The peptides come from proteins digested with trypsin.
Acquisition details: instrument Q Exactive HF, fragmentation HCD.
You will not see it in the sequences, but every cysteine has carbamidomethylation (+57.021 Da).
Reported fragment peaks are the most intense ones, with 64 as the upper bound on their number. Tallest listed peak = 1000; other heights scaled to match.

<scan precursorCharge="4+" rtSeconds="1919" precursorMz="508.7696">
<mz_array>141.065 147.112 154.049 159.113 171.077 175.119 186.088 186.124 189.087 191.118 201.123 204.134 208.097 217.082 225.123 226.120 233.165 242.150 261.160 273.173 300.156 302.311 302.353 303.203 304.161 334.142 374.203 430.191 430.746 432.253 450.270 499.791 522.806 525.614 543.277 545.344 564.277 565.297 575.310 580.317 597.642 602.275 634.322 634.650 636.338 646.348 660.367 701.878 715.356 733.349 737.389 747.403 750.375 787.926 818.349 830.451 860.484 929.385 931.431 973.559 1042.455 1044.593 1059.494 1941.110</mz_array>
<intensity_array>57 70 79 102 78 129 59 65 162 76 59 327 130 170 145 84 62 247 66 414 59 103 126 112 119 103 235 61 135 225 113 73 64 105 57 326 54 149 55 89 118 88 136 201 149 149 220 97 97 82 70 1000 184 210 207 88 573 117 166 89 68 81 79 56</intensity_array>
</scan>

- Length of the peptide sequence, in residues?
  It has 18 residues.

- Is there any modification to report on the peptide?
  No.

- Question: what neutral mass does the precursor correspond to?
  The expression (m/z − 1.00728) × 4 evaluates to 2031.049 Da.

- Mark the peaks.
  y_1 +R 175.119
y_2 +E 304.161
y_3 +K 432.253
y_4 +L 545.344
y_4 2+ 273.173
y_5 +D 660.367
y_6 +S 747.403
y_6 2+ 374.203
y_7 +I 860.484
y_7 2+ 430.746
y_8 +I 973.559
y_9 +A 1044.593
y_9 2+ 522.806
y_10 2+ +D 580.317
y_12 2+ +DK 701.878
y_13 2+ +A 737.389
y_14 2+ +T 787.926
y_14 3+ 525.614
y_16 3+ +SE 597.642
b_2 +LQ 242.150
b_10 1059.494
b_2-NH3 225.123
b_10-NH3 1042.455
b_12-H2O 2+ 634.322
int SE-CO 189.087
int IS 201.123
int SE 217.082
int DAI 300.156
int ADKD 430.191

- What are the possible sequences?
  LQSETADKDAIISDLKER (very high, 99%)

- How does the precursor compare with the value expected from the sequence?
  The theoretical m/z is 508.7694, which gives an error of +0.4 ppm.

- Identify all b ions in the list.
  b2 and b10.

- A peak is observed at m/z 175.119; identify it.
  The ion at m/z 175.119 is y_1, corresponding to the last residue (R), charge 1+.

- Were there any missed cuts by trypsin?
  2 in total, after K8 and K16.